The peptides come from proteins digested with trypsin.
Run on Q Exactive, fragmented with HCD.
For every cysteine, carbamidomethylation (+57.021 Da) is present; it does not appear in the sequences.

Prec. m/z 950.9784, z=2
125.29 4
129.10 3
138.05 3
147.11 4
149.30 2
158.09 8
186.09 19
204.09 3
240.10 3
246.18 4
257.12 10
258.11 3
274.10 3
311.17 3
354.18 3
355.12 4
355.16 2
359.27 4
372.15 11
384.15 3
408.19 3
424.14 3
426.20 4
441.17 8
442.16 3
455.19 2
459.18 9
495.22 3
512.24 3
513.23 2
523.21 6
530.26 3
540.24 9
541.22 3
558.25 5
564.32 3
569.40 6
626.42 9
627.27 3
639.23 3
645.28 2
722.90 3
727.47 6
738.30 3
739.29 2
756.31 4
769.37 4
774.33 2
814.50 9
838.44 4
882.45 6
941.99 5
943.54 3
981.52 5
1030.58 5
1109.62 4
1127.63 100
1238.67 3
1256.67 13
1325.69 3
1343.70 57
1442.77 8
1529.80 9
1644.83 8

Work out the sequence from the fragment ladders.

Precursor neutral mass is 1899.942 Da (m/z 950.9784, charge state 2+).

Stepping through the y ions from the C-terminus, beginning from water plus a proton (19.018):
y1 147.11: +128.09 = K
y2 246.18: +99.07 = V
y3 359.27: +113.09 = L/I
y5 569.40: +210.13 = a gap that fits L/I + P (order open)
y6 626.42: +57.02 = G
y7 727.47: +101.05 = T
y8 814.50: +87.03 = S
y9 943.54: +129.04 = E
y10 1030.58: +87.04 = S
y11 1127.63: +97.05 = P
y12 1256.67: +129.04 = E
y13 1343.70: +87.03 = S
y14 1442.77: +99.07 = V
y15 1529.80: +87.03 = S
y16 1644.83: +115.03 = D
Intact peptide (MH+) less the final y ion: 256.12 = possibly Q + Q

b fragments, read from the N-terminus, starting with one proton (1.007):
b2 186.09: +185.08 = a gap that fits A + N, or G + Q (order open)
b3 257.12: +71.03 = A
b4 372.15: +115.03 = D
b5 459.18: +87.03 = S
b6 558.25: +99.07 = V
b7 645.28: +87.03 = S
b8 774.33: +129.05 = E

These singly charged ions give only part of the sequence: [gap 185.08]ADSVSEPSESTG[gap 210.13]LVK. Read L as L or I.

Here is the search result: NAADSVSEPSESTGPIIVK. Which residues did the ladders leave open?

185.08 Da is NA, whose residues add up to 185.080.
210.13 Da is PI, whose residues add up to 210.137.
The peptide's calculated mass is 1899.943 Da.

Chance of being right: 99%
Peak identities: 129.10 y1-18, 147.11 y1, 158.09 a2, 186.09 b2, 240.10 b3-17, 246.18 y2, 257.12 b3, 258.11 internal-AAD, 274.10 internal-ADS, 355.12 b4-17, 359.27 y3, 372.15 b4, 441.17 b5-18, 442.16 b5-17, 459.18 b5, 530.26 a6, 540.24 b6-18, 541.22 b6-17, 558.25 b6, 564.32 y11^2+, 569.40 y5, 626.42 y6, 627.27 b7-18, 645.28 b7, 727.47 y7, 756.31 b8-18, 774.33 b8, 814.50 y8, 943.54 y9, 1030.58 y10, 1109.62 y11-18, 1127.63 y11, 1238.67 y12-18, 1256.67 y12, 1325.69 y13-18, 1343.70 y13, 1442.77 y14, 1529.80 y15, 1644.83 y16